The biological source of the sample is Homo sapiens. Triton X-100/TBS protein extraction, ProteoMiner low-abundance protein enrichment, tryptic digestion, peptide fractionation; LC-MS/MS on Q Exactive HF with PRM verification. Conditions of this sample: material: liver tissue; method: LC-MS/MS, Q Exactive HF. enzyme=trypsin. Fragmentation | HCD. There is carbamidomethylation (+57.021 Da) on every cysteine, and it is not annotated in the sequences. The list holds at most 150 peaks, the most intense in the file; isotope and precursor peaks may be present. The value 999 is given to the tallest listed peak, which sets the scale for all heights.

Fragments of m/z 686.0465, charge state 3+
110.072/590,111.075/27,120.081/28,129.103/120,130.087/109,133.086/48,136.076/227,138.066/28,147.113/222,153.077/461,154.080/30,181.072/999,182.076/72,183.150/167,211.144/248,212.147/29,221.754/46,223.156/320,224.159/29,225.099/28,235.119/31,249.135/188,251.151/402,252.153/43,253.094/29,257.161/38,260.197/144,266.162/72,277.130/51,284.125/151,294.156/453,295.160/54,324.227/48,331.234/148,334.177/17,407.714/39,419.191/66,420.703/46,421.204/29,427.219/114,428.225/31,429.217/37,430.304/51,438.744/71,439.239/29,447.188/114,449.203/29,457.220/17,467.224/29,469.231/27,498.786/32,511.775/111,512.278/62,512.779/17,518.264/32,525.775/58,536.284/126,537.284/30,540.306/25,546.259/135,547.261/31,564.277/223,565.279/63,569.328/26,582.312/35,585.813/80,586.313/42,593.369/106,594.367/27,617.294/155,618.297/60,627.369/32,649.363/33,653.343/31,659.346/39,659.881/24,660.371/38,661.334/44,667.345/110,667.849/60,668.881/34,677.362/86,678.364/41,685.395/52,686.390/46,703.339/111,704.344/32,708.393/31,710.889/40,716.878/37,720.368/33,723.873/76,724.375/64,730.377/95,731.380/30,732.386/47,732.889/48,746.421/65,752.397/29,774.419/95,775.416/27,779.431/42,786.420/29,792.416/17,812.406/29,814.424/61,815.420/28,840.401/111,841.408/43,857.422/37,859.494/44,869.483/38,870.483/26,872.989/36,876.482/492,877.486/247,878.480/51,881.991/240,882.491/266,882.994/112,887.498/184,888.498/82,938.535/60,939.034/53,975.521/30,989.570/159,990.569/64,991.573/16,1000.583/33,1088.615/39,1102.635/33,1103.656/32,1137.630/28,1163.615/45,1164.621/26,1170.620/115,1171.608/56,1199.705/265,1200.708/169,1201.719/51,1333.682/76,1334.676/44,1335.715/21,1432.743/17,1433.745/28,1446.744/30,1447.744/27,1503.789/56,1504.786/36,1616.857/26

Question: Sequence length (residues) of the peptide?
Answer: Number of residues: 18.

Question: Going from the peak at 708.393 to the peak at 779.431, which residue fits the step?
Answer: The gap amounts to 71.038; the matching residue is alanine (A) at residue mass 71.037.

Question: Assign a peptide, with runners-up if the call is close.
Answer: [Carbamyl]-HLPTLDHPIIPADYVAIK, probability 0.99

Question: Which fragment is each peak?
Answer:
110.072	imm. H
111.075	imm. H 13C
129.103	y1-H2O
130.087	y1-NH3
136.076	imm. Y
147.113	y1
153.077	a1
154.080	a1 13C
181.072	b1
182.076	b1 13C
183.150	LP-CO internal
211.144	LP internal
212.147	LP internal 13C
225.099	DH-CO internal
235.119	HP internal
253.094	DH internal
260.197	y2
266.162	a2
284.125	PAD internal
294.156	b2
295.160	b2 13C
324.227	PII internal
331.234	y3
334.177	YVA internal
427.219	PTLD internal
428.225	PTLD internal 13C
429.217	b7++
430.304	y4
438.744	y8++
447.188	PADY internal
449.203	ADYV internal
467.224	TLDH internal
546.259	PADYV internal
547.261	PADYV internal 13C
564.277	PTLDH internal
565.279	PTLDH internal 13C
593.369	y5
617.294	PADYVA internal
618.297	PADYVA internal 13C
659.881	y12-H2O++
660.371	y12-NH3++
661.334	PTLDHP internal
668.881	y12++
708.393	y6
720.368	b6
732.386	b13++
732.889	b13++ 13C
779.431	y7
857.422	b7
872.989	y16-H2O++
876.482	y8
877.486	y8 13C
881.991	y16++
882.491	y16++ 13C
882.994	y16++ 13C2
938.535	y17++
939.034	y17++ 13C
989.570	y9
990.569	y9 13C
991.573	y9 13C2
1199.705	y11
1200.708	y11 13C
1201.719	y11 13C2

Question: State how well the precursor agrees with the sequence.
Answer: The error is +1.1 ppm, given a calculated m/z of 686.0457.